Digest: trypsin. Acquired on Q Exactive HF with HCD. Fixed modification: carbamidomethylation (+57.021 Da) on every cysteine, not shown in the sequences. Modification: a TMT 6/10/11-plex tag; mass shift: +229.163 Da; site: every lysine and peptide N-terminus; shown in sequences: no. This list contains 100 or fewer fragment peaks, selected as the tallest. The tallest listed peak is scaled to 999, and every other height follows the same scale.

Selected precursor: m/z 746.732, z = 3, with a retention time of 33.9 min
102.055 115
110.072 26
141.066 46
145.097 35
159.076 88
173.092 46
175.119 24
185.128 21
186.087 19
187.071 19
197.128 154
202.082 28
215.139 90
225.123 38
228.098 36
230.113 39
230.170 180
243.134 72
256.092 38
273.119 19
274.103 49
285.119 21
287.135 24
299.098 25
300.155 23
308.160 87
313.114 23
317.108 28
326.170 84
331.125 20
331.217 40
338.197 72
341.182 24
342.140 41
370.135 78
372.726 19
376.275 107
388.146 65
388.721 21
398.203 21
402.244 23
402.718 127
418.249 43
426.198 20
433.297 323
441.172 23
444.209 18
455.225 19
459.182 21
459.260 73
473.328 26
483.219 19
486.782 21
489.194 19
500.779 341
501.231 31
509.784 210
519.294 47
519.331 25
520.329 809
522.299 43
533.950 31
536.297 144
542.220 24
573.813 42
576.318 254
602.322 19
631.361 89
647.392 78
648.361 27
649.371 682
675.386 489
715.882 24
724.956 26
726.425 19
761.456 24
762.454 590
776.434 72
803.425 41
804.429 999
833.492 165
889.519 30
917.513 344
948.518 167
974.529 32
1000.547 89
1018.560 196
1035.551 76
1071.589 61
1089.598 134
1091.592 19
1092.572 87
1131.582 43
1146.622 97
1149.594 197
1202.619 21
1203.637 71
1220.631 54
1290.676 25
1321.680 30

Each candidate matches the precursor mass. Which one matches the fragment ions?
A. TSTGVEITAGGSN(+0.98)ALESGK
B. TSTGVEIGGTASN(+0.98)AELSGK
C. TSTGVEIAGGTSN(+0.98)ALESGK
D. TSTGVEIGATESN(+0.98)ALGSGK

Option A: TSTGVEITAGGSN(+0.98)ALESGK. b and y ions matched: 24 for A, 18 for B, 18 for C and 14 for D.

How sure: near certain, 99%
Interpreted peaks: 376.28 (y1), 433.30 (y2), 520.33 (y3), 649.37 (y4), 762.45 (y5), 833.49 (y6), 948.52 (y7), 1035.55 (y8), 1092.57 (y9), 1149.59 (y10), 1220.63 (y11), 1321.68 (y12), 331.22 (b1), 418.25 (b2), 519.29 (b3), 576.32 (b4), 675.39 (b5), 804.43 (b6), 917.51 (b7), 1018.56 (b8), 1089.60 (b9), 1146.62 (b10), 1203.64 (b11), 1290.68 (b12), 631.36 (y4-H2O), 372.73 (y5-H2O(2+)), 1131.58 (y10-H2O), 1202.62 (y11-H2O), 1000.55 (b8-H2O), 1071.59 (b9-H2O), 647.39 (a5), 776.43 (a6), 889.52 (a7), 141.07 (internal-TG-H2O), 145.10 (internal-TA-CO), 159.08 (internal-TG), 173.09 (internal-TA), 185.13 (internal-AL), 186.09 (internal-AGG), 187.07 (internal-N(+0.98)A), 197.13 (internal-IT-H2O), 202.08 (internal-GGS), 215.14 (internal-IT), 225.12 (internal-EI-H2O), 230.11 (internal-TAG), 243.13 (internal-EI), 256.09 (internal-SN(+0.98)A-H2O), 273.12 (internal-AGGS), 274.10 (internal-SN(+0.98)A), 287.14 (internal-TAGG), 300.16 (internal-N(+0.98)AL), 317.11 (internal-GGSN(+0.98)), 331.13 (internal-GSN(+0.98)A), 102.06 (E immonium), 230.17 (tag ion)